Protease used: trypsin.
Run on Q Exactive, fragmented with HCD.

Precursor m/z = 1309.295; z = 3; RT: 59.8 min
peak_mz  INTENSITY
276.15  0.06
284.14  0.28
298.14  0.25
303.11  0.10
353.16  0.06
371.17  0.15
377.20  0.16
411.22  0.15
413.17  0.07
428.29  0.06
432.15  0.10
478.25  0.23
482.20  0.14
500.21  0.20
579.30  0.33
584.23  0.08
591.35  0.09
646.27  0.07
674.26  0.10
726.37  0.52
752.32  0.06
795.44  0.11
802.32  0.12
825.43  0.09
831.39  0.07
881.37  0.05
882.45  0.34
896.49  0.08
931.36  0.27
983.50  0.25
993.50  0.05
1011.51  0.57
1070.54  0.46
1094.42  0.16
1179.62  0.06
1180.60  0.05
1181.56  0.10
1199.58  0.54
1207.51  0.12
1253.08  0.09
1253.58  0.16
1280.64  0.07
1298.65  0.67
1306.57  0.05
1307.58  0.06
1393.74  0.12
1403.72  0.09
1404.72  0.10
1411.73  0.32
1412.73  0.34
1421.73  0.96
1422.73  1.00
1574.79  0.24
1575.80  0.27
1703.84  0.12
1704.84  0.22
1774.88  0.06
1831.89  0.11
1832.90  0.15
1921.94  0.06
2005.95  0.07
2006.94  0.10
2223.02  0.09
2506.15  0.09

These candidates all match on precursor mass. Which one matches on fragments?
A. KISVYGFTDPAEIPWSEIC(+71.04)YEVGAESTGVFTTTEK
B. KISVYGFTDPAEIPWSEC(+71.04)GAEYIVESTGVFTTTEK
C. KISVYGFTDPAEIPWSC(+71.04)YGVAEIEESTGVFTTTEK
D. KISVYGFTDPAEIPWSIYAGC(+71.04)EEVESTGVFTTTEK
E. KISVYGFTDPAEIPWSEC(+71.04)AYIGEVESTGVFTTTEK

Select B (KISVYGFTDPAEIPWSEC(+71.04)GAEYIVESTGVFTTTEK). Matched b and y ion counts: 20 for A, 25 for B, 19 for C, 20 for D and 22 for E.

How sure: 0.85
Explained peaks: 276.15 [y(2)], 377.20 [y(3)], 478.25 [y(4)], 579.30 [y(5)], 726.37 [y(6)], 825.43 [y(7)], 882.45 [y(8)], 983.50 [y(9)], 1070.54 [y(10)], 1199.58 [y(11)], 1298.65 [y(12)], 1411.73 [y(13)], 1574.79 [y(14)], 1703.84 [y(15)], 1774.88 [y(16)], 1831.89 [y(17)], 2005.95 [y(18)], 1253.08 [y(22) 2+], 428.29 [b(4)], 591.35 [b(5)], 795.44 [b(7)], 896.49 [b(8)], 1011.51 [b(9)], 1421.73 [b(13)], 2223.02 [b(20)], 1181.56 [y(11)-H2O], 1280.64 [y(12)-H2O], 993.50 [b(9)-H2O], 1403.72 [b(13)-H2O], 1393.74 [a(13)], 284.14 [int. PW], 298.14 [int. PAE], 303.11 [int. C(+71.04)GA], 353.16 [int. PWS-H2O], 371.17 [int. PWS], 411.22 [int. PAEI], 413.17 [int. DPAE], 432.15 [int. EC(+71.04)GA], 500.21 [int. PWSE], 674.26 [int. PWSEC(+71.04)], 1253.58 [y(22) 2+ 13C], 1404.72 [b(13)-H2O 13C], 1412.73 [y(13) 13C], 1422.73 [b(13) 13C], 1575.80 [y(14) 13C], 1704.84 [y(15) 13C], 1832.90 [y(17) 13C], 2006.94 [y(18) 13C]